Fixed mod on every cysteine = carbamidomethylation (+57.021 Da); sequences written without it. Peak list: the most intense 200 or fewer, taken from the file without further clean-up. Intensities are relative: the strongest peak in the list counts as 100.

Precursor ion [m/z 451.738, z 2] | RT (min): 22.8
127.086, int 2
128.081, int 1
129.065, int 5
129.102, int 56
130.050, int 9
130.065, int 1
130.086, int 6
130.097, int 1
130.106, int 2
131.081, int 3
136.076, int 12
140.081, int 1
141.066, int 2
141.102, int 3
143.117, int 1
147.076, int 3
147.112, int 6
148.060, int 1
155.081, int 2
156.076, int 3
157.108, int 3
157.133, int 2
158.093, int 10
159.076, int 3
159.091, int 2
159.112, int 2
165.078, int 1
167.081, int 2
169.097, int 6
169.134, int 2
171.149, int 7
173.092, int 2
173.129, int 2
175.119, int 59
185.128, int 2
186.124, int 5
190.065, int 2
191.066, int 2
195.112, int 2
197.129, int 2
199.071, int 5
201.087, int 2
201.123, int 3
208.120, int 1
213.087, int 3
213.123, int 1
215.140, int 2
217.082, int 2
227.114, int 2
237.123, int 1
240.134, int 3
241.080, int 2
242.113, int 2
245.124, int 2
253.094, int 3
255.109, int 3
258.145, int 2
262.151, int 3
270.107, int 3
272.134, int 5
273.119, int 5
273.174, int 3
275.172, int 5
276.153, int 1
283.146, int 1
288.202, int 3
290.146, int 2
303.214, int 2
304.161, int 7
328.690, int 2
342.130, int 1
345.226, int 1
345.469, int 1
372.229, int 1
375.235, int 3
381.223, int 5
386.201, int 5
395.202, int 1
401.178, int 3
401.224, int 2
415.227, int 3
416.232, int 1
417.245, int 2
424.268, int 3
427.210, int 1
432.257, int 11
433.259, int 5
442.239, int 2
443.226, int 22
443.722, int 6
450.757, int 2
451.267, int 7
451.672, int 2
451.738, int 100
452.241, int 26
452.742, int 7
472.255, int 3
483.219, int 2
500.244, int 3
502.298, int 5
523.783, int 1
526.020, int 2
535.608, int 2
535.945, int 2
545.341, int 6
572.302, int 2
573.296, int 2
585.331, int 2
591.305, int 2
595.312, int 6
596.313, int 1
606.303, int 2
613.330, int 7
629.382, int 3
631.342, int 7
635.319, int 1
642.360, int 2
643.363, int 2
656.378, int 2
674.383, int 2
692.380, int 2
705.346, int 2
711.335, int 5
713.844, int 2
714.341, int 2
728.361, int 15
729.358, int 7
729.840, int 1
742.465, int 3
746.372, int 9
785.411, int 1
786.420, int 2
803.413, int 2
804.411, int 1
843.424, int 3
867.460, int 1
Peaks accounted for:
157.108,y1-H2O+
158.093,y1-NH3+
175.119,y1+
242.113,b4-NH3++
255.109,b2-NH3+
272.134,b2+
273.119,y2-NH3+
290.146,y2+
386.201,y3-NH3+
401.178,b3+
443.226,p-NH3++
451.738,p++
452.241,p++ isotope
452.742,p++ 2nd isotope
483.219,b4-NH3+
500.244,b4+
502.298,y4+
585.331,a5+
613.330,b5+
631.342,y5+
711.335,b6-NH3+
728.361,b6+
729.358,b6+ isotope
746.372,y6+
Best hit: RN[Deamidated]EVLDR
Est. probability: 99%
Runners-up: nothing close
PTMs: deamidation on N2 | Formula: C36H63N13O14 | Matched intensity: 47% | Backbone bonds with an ion: 6 of 6 | Source protein: Spectrin alpha chain, non-erythrocytic 1 (SPTAN1, Q13813) | Residues: 1526-1532 | Species: Homo sapiens | Neutral mass: 901.461 Da | Order not shown by the fragments: none

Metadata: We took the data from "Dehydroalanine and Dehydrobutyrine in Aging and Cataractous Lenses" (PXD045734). Sampled organism(s): Homo sapiens. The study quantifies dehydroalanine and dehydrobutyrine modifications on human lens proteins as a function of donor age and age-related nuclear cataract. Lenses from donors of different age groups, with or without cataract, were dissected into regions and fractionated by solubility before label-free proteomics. Recorded for this sample: material: lens fiber cells; extract: urea-insoluble fraction; lens region: cortex. The peptides result from digestion with trypsin. Fragmentation was carried out by HCD, with Q Exactive as the instrument.